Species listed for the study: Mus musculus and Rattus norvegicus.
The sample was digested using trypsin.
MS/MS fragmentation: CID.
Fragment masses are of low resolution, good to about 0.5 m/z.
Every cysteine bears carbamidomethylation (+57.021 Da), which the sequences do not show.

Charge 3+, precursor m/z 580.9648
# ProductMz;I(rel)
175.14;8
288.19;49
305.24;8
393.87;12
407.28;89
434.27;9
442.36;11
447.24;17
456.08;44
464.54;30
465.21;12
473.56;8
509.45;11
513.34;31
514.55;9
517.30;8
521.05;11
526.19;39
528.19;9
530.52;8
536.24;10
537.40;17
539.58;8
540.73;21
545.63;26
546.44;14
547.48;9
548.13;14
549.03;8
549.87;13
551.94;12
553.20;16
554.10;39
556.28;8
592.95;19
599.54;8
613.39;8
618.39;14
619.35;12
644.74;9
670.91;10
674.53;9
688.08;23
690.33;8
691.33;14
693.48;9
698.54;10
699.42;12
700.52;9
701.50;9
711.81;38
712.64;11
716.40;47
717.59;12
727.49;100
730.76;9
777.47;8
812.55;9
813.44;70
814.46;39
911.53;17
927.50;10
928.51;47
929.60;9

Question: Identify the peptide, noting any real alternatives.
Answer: KRDEATLNPPDTDIR
Conf.: 0.99

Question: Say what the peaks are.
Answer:
175.14,y1
288.19,y2
407.28,y7++
464.54,y8++
513.34,b9++
521.05,y9++
701.50,b6
716.40,y6
717.59,y6 isotope
727.49,b13++
813.44,y7
927.50,y8
928.51,b8
929.60,b8 isotope